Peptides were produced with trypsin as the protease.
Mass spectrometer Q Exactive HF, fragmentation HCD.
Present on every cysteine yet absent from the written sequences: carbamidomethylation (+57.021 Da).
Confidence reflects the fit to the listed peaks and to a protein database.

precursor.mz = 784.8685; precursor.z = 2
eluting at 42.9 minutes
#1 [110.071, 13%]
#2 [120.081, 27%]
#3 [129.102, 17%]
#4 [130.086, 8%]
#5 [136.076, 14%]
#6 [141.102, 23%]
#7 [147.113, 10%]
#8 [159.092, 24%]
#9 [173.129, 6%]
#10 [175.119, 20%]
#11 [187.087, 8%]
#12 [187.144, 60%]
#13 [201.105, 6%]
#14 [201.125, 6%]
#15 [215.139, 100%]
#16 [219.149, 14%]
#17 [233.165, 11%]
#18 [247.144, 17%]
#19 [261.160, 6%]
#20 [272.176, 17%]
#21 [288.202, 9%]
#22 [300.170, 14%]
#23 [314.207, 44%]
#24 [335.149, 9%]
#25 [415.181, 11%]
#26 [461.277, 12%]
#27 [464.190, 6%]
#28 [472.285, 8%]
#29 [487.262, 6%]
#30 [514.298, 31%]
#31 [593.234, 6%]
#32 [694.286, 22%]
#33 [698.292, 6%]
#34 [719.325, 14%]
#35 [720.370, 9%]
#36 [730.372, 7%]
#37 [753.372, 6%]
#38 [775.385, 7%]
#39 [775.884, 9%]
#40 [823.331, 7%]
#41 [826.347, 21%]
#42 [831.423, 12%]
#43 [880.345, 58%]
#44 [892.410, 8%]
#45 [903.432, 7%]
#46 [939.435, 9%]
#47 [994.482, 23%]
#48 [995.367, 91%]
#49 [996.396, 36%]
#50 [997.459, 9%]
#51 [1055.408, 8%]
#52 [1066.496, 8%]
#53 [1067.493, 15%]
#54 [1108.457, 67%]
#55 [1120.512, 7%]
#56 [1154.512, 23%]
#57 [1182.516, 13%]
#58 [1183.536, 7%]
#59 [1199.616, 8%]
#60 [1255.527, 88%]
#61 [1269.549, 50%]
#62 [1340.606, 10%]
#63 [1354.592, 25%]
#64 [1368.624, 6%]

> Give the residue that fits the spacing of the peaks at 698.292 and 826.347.
Taking the difference yields 128.055, in agreement with glutamine (Q), residue mass 128.059.

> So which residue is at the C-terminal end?
R, arginine.

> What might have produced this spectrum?
LWSDAGIQECFSR
ID confidence: 0.90
Other possibilities: n/a

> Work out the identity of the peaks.
y11 at 1269.549, F immonium at 120.081, W immonium at 159.092, y6 at 826.347, y1 at 175.119, a2 at 272.176, y9 at 1067.493, b2 at 300.170, y10 at 1182.516, y7 at 939.435, y5 at 698.292
Probable second peptide in the scan: MPWCYTTDPEIR/2 at m/z 784.85, with y2 at 288.202, b3 at 415.181, y4 at 514.298, y6 at 730.372, y7 at 831.423, y8 at 994.482, y9 at 1154.512